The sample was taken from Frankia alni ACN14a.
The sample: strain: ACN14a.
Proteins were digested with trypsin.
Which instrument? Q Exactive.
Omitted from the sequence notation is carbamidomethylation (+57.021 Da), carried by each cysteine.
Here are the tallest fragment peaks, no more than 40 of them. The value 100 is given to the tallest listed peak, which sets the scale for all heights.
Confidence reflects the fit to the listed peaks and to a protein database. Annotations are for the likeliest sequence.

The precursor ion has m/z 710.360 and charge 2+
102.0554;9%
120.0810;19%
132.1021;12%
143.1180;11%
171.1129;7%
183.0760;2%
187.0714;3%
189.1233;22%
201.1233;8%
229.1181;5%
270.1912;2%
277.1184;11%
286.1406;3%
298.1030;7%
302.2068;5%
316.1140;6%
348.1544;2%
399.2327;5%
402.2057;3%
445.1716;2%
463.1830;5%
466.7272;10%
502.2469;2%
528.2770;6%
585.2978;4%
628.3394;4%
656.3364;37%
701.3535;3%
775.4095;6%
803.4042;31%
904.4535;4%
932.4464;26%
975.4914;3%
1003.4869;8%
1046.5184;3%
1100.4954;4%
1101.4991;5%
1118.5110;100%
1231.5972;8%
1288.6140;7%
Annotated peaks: {"132.1021": "y1", "189.1233": "y2", "302.2068": "y3", "270.1912": "b2", "399.2327": "b3", "528.2770": "b4", "585.2978": "b5", "656.3364": "b6", "803.4042": "b7", "402.2057": "b7 2+", "932.4464": "b8", "466.7272": "b8 2+", "1003.4869": "b9", "502.2469": "b9 2+", "1118.5110": "b10", "1231.5972": "b11", "1288.6140": "b12", "171.1129": "y2-H2O", "1100.4954": "b10-H2O", "628.3394": "a6", "775.4095": "a7", "904.4535": "a8", "975.4914": "a9", "701.3535": "precursor-H2O 2+", "187.0714": "EG internal", "201.1233": "DL-CO internal", "229.1181": "DL internal", "277.1184": "FE internal", "286.1406": "DLG internal", "298.1030": "EEG-H2O internal", "316.1140": "EEG internal", "348.1544": "AFE internal", "463.1830": "FEAD internal", "102.0554": "imm. E", "120.0810": "imm. F", "1101.4991": "b10-H2O isotope"}
Possible peptides:
* RLEEGAFEADLGL, probability 0.99
Mods: none | Share of listed intensity explained: 96% | Bond coverage: 11 of 12 | Taxon: Frankia alni | Precursor neutral mass: 1418.705 Da